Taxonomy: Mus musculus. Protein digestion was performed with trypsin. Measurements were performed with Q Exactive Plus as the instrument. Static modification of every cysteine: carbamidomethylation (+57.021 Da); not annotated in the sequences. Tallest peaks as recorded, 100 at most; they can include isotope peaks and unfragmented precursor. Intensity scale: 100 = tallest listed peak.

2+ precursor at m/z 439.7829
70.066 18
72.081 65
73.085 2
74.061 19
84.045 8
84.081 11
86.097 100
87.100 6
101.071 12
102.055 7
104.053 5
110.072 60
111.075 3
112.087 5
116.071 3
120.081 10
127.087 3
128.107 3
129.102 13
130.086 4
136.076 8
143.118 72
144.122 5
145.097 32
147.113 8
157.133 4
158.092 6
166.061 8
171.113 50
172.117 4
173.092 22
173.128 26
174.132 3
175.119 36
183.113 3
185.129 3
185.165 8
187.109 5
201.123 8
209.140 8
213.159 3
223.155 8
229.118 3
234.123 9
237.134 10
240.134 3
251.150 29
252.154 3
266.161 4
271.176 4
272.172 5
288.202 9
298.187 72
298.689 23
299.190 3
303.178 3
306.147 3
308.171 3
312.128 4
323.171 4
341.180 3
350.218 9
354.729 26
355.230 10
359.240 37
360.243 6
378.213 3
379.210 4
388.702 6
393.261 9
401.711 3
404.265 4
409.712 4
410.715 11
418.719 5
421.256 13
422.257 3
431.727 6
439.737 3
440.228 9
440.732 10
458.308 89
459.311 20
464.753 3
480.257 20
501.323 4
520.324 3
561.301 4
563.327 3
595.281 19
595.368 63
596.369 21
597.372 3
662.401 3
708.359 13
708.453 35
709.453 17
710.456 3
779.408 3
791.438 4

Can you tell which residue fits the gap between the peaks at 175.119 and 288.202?
The residue mass of leucine or isoleucine (L/I) is 113.084, which matches the gap of 113.083.

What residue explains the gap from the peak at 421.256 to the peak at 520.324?
The gap equals 99.068 and corresponds to valine (V), which has a residue mass of 99.068.

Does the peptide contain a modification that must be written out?
No.

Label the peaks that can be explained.
| m/z | ion |
|---|---|
| 175.12 | y1 |
| 288.20 | y2 |
| 359.24 | y3 |
| 458.31 | y4 |
| 595.37 | y5 |
| 298.19 | y5++ |
| 708.45 | y6 |
| 354.73 | y6++ |
| 404.27 | y7++ |
| 171.11 | b2 |
| 421.26 | b4 |
| 520.32 | b5 |
| 158.09 | y1-NH3 |
| 271.18 | y2-NH3 |
| 143.12 | a2 |
| 393.26 | a4 |
| 157.13 | internal AL-CO |
| 185.13 | internal AL |
| 185.17 | internal VL-CO |
| 209.14 | internal HV-CO |
| 213.16 | internal VL |
| 223.16 | internal LH-CO |
| 237.13 | internal HV |
| 251.15 | internal LH |
| 308.17 | internal HVA |
| 350.22 | internal VLH |
| 72.08 | imm(V) |
| 86.10 | imm(L/I) |
| 110.07 | imm(H) |
| 112.09 | imm(R-NH3) |
| 73.09 | imm(V) M+1 |
| 87.10 | imm(L/I) M+1 |
| 111.08 | imm(H) M+1 |
| 144.12 | a2 M+1 |
| 172.12 | b2 M+1 |
| 252.15 | internal LH M+1 |
| 298.69 | y5++ M+1 |
| 299.19 | y5++ M+2 |
| 355.23 | y6++ M+1 |
| 360.24 | y3 M+1 |
| 422.26 | b4 M+1 |
| 459.31 | y4 M+1 |
| 596.37 | y5 M+1 |
| 597.37 | y5 M+2 |
| 709.45 | y6 M+1 |
| 710.46 | y6 M+2 |

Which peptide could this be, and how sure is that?
AVLHVALR - near certain